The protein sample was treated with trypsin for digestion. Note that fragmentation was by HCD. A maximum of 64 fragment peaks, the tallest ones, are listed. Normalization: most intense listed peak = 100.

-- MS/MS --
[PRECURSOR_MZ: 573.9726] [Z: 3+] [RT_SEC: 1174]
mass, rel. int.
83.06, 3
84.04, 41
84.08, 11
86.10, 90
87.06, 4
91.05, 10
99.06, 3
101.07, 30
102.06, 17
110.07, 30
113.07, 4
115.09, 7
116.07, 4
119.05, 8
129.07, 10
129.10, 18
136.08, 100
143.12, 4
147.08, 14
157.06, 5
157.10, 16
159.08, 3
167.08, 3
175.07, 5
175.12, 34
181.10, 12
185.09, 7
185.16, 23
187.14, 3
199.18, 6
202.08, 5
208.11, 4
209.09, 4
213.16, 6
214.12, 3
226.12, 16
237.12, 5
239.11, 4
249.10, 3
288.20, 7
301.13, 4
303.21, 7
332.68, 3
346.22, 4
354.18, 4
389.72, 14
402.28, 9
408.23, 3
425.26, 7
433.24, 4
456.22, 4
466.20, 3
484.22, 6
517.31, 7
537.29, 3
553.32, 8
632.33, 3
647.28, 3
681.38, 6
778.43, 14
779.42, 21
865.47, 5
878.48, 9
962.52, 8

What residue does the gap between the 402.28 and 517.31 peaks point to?
The two peaks differ by 115.03; this matches aspartate (D), residue mass 115.03.

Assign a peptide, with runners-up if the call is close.
IVNSEGNKVFDDKVR (99%)

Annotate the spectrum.
175.12 is y(1) | 402.28 is y(3) | 517.31 is y(4) | 632.33 is y(5) | 878.48 is y(7) | 213.16 is b(2) | 185.16 is a(2) | 84.04 is immonium E-18 | 84.08 is immonium K-17 | 86.10 is immonium L/I | 87.06 is immonium N | 102.06 is immonium E

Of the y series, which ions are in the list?
y1, y3, y4, y5 and y7.

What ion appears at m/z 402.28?
Ion y(3) is the peak at m/z 402.28: the last 3 residues (KVR), charge 1+.

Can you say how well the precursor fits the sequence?
We calculate m/z 573.9723, so the error is +0.5 ppm.